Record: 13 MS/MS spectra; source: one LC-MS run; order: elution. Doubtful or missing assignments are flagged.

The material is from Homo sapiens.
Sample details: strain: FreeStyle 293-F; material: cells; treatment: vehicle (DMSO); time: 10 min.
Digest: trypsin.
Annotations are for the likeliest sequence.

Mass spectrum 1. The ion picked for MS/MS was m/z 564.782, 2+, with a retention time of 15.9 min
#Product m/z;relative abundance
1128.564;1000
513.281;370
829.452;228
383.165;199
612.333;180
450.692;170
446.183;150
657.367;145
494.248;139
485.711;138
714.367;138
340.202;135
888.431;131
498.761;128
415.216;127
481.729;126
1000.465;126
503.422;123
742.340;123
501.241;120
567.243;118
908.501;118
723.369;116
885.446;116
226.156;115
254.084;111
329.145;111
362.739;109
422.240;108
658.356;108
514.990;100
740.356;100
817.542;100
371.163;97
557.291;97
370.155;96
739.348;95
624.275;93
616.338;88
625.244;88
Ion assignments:
y9+	1000.47
b2+ +KP	226.16
b3+ +N	340.20
b7+	740.36
b4-NH3+	422.24
prec+	1128.56
Suggested sequence: KPNVDADDVR
Chance of being right: 0.90
Could also be: none
Modified residues: none | Chemical formula: C46H77N15O18 | Backbone bonds with an ion: 4 of 9 | Source protein: Transcription initiation factor TFIID subunit 9B (TAF9B, Q9HBM6) | Observed mass: 1127.549 Da

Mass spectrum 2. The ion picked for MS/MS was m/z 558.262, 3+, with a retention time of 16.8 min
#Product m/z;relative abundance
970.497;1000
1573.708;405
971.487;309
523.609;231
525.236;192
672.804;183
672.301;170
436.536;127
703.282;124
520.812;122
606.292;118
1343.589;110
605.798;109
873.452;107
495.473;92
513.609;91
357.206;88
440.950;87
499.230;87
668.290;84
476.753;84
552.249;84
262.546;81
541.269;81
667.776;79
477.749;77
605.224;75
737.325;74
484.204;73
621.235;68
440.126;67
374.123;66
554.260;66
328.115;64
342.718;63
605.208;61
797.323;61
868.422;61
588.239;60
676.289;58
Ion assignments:
y7+	873.45
y8+ +P	970.50
y11+ +DEE	1343.59
y11++	672.30
y13+ +TE	1573.71
y13+++	525.24
b6+	703.28
y8-H2O++	476.75
y9-H2O++	541.27
y10-H2O++	605.80
y10-NH3++	606.29
prec-H2O+++	552.25
internal EDE	374.12
internal PPTEQD	668.29
y11++ isotope	672.80
Suggested sequence: VTEDEEPPTEQDKR
Chance of being right: 0.90
Could also be: none
Modified residues: none | Chemical formula: C68H109N19O30 | Backbone bonds with an ion: 4 of 13 | Source protein: Importin-11 (IPO11, Q9UI26) | Observed mass: 1671.764 Da

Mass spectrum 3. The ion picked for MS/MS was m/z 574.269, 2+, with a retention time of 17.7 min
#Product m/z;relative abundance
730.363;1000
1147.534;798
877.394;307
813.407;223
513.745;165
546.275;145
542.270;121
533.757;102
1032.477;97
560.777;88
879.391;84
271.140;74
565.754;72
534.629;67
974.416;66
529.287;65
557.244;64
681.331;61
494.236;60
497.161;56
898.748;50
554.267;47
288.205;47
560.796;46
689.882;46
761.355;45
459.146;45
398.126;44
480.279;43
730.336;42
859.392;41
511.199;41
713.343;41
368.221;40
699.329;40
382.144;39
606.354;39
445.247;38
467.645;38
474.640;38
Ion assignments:
y4+	546.28
y6+ +PS	730.36
y7+ +M[Oxidation]	877.39
b3+ +NGV	271.14
y6-NH3+	713.34
y7-H2O+	859.39
prec-CH4SO++	542.27
prec-NH3++	565.75
prec+	1147.53
Suggested sequence: NGVM[Oxidation]PSHFSR
Chance of being right: 0.90
Could also be: none
Modified residues: oxidation on M4 | Chemical formula: C48H74N16O15S | Backbone bonds with an ion: 3 of 9 | Source protein: Small ribosomal subunit protein eS19 (RPS19, P39019) | Observed mass: 1146.523 Da

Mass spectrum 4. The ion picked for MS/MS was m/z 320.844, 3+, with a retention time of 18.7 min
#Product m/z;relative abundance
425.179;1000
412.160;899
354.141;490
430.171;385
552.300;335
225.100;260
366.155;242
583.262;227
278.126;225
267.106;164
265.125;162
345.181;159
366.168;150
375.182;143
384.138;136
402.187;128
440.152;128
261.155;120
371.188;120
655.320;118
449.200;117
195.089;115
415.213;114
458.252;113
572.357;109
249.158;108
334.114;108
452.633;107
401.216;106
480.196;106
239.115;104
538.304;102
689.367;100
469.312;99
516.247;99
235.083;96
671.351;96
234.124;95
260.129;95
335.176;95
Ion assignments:
y4+	552.30
y5+ +H	689.37
y5++	345.18
y5-H2O+	671.35
y7-H2O++	415.21
Suggested sequence: LASHEYLK
Chance of being right: 0.90
Could also be: none
Modified residues: none | Chemical formula: C44H69N11O13 | Backbone bonds with an ion: 2 of 7 | Source protein: Lactadherin (MFGE8, Q08431) | Observed mass: 959.510 Da

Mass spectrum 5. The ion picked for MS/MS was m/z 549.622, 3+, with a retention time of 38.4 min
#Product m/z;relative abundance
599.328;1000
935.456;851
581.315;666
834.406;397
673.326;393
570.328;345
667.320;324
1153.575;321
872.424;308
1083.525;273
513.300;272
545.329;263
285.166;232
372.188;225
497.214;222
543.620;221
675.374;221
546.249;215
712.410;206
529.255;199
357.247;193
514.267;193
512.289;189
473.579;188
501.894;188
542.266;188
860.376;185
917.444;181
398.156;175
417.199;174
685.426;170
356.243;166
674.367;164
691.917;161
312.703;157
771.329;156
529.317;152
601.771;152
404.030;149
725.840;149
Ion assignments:
y5+	545.33
y6+ +E	674.37
y7+ +C[Carbamidomethyl]	834.41
y8+ +T	935.46
b2+ +RQ	285.17
b4+ +VQ	512.29
b5+ +S	599.33
b6+ +L	712.41
y8-H2O+	917.44
y12-NH3++	673.33
b5-H2O+	581.32
a3+	356.24
prec-H2O+++	543.62
Suggested sequence: RQVQSLTC[Carbamidomethyl]EVDALK
Chance of being right: 0.99
Could also be: none
Modified residues: carbamidomethylation on C8 | Chemical formula: C68H119N21O24S | Backbone bonds with an ion: 7 of 13 | Source protein: Vimentin (VIM, P08670) | Observed mass: 1645.844 Da

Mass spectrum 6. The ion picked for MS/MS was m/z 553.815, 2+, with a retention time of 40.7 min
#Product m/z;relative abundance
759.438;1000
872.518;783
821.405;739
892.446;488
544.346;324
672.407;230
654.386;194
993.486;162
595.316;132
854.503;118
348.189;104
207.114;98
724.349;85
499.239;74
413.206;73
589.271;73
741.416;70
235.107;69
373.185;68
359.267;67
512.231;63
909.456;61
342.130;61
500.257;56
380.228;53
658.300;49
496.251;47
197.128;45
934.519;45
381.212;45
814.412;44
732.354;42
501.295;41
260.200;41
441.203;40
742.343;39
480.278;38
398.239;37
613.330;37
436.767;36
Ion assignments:
y2+ +LK	260.20
y3+ +V	359.27
y5+ +GQ	544.35
y6+ +Q	672.41
y7+ +S	759.44
y7++	380.23
y8+ +L	872.52
y8++	436.77
b2+ +SF	235.11
b3+ +L	348.19
y7-H2O+	741.42
y8-H2O+	854.50
y9-H2O++	501.30
a2+	207.11
internal GQVL	398.24
Suggested sequence: SFLSQGQVLK
Chance of being right: 0.99
Could also be: none
Modified residues: none | Chemical formula: C50H83N13O15 | Backbone bonds with an ion: 6 of 9 | Source protein: ATP synthase peripheral stalk subunit OSCP, mitochondrial (ATP5PO, P48047) | Observed mass: 1105.615 Da

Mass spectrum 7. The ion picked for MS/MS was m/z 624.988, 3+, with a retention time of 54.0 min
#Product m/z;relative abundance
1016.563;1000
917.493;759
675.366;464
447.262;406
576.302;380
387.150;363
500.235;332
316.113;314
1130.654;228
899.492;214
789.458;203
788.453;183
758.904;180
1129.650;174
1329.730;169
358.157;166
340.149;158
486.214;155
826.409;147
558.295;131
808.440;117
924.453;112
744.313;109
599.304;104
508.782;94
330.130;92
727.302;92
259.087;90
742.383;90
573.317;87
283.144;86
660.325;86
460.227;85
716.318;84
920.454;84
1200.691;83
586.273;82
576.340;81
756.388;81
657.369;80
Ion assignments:
y8+	1016.56
y8++	508.78
y9+ +L	1129.65
y14+++	558.30
b3+ +AEE	330.13
b7+	744.31
b7-NH3+	727.30
y9+ isotope	1130.65
Suggested sequence: AEEQGTQLWDPTKNKK
Chance of being right: 0.60
Could also be: none of these 0.40
Observed mass: 1871.942 Da

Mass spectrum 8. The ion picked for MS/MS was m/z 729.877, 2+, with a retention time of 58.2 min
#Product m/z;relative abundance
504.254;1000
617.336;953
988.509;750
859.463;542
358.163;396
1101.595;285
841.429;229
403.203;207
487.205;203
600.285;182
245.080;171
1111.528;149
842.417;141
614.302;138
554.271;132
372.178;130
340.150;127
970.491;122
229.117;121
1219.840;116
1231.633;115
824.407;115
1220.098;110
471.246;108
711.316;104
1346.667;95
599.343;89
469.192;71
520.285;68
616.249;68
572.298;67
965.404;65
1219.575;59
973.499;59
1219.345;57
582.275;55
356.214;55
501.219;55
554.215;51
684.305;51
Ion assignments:
y3+ +NNR	403.20
y4+ +T	504.25
y5+ +L	617.34
y7+ +EL	859.46
y8+ +E	988.51
y9+ +L	1101.60
b2+ +LD	229.12
b3+ +E	358.16
b4+ +L	471.25
b5+ +E	600.29
b7+ +EL	842.42
y8-H2O+	970.49
b3-H2O+	340.15
b5-H2O+	582.28
b6-H2O+	711.32
b7-H2O+	824.41
internal ELE	372.18
internal DELE	487.21
internal ELEE	501.22
Suggested sequence: LDELEELLTNNR
Chance of being right: 0.99
Could also be: none
Modified residues: none | Chemical formula: C61H103N17O24 | Backbone bonds with an ion: 7 of 11 | Source protein: NADH dehydrogenase [ubiquinone] iron-sulfur protein 2, mitochondrial (NDUFS2, O75306) | Observed mass: 1457.739 Da

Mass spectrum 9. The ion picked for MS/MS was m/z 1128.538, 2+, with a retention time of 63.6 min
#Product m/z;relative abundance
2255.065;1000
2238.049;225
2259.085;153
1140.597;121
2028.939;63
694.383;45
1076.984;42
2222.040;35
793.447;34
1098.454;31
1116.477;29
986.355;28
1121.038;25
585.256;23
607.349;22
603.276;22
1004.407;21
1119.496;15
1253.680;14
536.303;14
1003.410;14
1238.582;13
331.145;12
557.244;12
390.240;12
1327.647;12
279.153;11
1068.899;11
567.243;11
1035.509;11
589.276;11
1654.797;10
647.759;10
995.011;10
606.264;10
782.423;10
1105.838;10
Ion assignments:
y4+	536.30
y5+ +A	607.35
y6+ +S	694.38
y7+ +V	793.45
y10+ +PSY	1140.60
y11+ +L	1253.68
y15+	1654.80
y19+	2028.94
b10+	1003.41
b11+ +L	1116.48
b6-NH3+	585.26
b10-NH3+	986.36
b11-H2O+	1098.45
Suggested sequence: QVSEGTDNGDLPSYVSAFIEK
Chance of being right: 0.90
Could also be: none
Modified residues: none | Chemical formula: C98H150N24O37 | Backbone bonds with an ion: 8 of 20 | Source protein: RAD50-interacting protein 1 (RINT1, Q6NUQ1) | Observed mass: 2255.061 Da

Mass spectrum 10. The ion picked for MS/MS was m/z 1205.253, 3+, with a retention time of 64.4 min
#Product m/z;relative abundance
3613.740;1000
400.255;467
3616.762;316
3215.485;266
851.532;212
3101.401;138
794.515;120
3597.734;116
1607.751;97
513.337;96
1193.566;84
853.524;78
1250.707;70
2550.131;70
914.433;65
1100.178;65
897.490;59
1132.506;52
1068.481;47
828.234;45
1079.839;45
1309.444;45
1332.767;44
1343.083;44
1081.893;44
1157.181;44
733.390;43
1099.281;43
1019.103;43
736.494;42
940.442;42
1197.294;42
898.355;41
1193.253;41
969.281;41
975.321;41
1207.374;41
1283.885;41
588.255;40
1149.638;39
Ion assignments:
y4+	400.26
y5+ +L	513.34
y8+ +PLA	794.52
y9+ +G	851.53
y13+	1250.71
b9+	1068.48
b29+	3101.40
b30++ +L	1607.75
prec+	3613.74
Suggested sequence: EETSHIEELQSEETAISDFSTGENVGPLALPVGK
Chance of being right: 0.60
Could also be: none of these 0.40
Observed mass: 3612.737 Da

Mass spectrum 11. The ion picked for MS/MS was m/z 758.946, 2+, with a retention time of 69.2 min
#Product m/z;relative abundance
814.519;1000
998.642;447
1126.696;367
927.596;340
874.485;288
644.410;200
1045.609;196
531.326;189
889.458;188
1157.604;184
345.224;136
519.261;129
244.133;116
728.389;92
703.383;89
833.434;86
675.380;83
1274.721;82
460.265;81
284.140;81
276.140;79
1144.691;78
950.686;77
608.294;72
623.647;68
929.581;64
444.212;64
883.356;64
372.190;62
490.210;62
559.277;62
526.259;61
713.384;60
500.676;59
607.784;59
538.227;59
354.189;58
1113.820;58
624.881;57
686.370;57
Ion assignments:
y3+ +AVR	345.22
y5+ +SV	531.33
y6+ +L	644.41
y8+ +GL	814.52
y9+ +L	927.60
y10+ +A	998.64
y11+ +Q	1126.70
b3+ +TAA	244.13
b5+ +FQ	519.26
b7+ +AL	703.38
Suggested sequence: TAAFQALGLLSVAVR
Chance of being right: 0.99
Could also be: none
Modified residues: none | Chemical formula: C69H117N19O19 | Backbone bonds with an ion: 8 of 14 | Source protein: Serine/threonine-protein kinase mTOR (MTOR, P42345) | Observed mass: 1515.877 Da

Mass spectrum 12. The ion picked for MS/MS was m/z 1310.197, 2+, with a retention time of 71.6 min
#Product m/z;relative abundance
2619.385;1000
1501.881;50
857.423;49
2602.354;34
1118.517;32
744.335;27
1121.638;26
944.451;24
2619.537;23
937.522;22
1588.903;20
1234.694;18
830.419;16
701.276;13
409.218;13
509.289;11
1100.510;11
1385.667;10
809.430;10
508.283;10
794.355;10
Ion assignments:
y3+ +FSR	409.22
y4+ +V	508.28
y8+	937.52
y10+ +AL	1121.64
y11+ +L	1234.69
y14+ +PAV	1501.88
y15+ +S	1588.90
b7+	744.34
b8+ +L	857.42
b9+ +S	944.45
b11+ +SS	1118.52
b14+ +PAV	1385.67
b11-H2O+	1100.51
prec+	2619.39
Suggested sequence: GLGQEC[Carbamidomethyl]VLSSSPAVLALQTSLVFSR
Chance of being right: 0.90
Could also be: none
Modified residues: carbamidomethylation on C6 | Chemical formula: C114H191N31O37S | Backbone bonds with an ion: 10 of 24 | Source protein: DNA-dependent protein kinase catalytic subunit (PRKDC, P78527) | Observed mass: 2618.379 Da

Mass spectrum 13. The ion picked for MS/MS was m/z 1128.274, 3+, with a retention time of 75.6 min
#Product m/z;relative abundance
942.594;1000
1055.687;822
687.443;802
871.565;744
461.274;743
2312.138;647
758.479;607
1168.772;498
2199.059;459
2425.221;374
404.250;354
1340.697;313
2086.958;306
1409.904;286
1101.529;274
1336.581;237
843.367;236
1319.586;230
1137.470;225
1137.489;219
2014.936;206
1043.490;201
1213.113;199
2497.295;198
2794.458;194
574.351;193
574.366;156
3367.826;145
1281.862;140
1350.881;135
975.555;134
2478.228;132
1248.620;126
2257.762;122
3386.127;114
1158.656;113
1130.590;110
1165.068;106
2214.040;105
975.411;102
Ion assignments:
y4+	404.25
y5+ +G	461.27
y6+ +L	574.35
y7+ +I	687.44
y8+ +A	758.48
y9+ +L	871.57
y10+ +A	942.59
y11+ +L	1055.69
y12+ +L	1168.77
y13+ +L	1281.86
y15+ +GA	1409.90
b7+	843.37
b11-NH3+	1336.58
Suggested sequence: MYSSFQVM[Oxidation]YTVGYSLSLGALLLALAILGGLSK
Chance of being right: 0.90
Could also be: none
Modified residues: oxidation on M8 | Chemical formula: C157H252N34O44S2 | Backbone bonds with an ion: 12 of 31 | Source protein: Glucagon receptor (GCGR, P47871) | Observed mass: 3381.800 Da